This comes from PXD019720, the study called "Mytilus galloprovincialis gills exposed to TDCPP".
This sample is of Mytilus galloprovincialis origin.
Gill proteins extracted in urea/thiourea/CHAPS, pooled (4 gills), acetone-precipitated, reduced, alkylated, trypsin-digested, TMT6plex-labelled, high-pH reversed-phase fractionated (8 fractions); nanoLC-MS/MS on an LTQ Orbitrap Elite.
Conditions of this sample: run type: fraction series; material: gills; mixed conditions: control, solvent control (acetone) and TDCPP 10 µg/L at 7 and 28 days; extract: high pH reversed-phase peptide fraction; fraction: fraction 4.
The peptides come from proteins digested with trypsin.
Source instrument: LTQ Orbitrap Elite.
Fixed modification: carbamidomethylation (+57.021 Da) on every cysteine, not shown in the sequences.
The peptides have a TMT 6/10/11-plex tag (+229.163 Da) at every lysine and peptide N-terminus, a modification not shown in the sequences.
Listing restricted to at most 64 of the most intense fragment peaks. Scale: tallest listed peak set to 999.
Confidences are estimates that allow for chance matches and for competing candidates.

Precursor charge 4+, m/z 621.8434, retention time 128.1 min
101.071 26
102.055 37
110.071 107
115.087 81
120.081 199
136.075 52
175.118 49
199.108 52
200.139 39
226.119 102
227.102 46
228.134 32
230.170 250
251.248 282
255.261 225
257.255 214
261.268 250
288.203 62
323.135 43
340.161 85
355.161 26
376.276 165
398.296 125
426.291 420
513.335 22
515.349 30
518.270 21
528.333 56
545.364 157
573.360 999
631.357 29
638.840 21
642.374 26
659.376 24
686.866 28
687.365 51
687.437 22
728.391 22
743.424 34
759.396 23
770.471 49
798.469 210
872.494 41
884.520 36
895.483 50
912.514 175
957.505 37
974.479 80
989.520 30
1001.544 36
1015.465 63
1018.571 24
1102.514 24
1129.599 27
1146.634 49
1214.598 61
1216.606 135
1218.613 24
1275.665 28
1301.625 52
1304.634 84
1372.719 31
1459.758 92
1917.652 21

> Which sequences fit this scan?
PVFPQNLSPEQEDELRK
Confidence: very high

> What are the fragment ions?
376.276: y1
1018.571: y6
1146.634: y7
1275.665: y8
1372.719: y9
686.866: y9++
1459.758: y10
426.291: b2
573.360: b3
798.469: b5
912.514: b6
515.349: y2-NH3
1001.544: y6-NH3
1129.599: y7-NH3
895.483: b6-NH3
398.296: a2
545.364: a3
770.471: a5
884.520: a6
199.108: internal PE-CO
200.139: internal NL-CO
226.119: internal PQ
227.102: internal PE
228.134: internal NL
340.161: internal PQN
355.161: internal PEQ
101.071: imm Q
102.055: imm E
120.081: imm F
230.170: tag ion

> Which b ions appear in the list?
b2, b3, b5 and b6.

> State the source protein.
Fructose-bisphosphate aldolase (MGAL_10B028849, A0A8B6BVI8), residues 4 to 20.

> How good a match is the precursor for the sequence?
Compared with the calculated m/z (621.8429), the error amounts to +0.8 ppm.

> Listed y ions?
y1, y6, y7, y8, y9 and y10.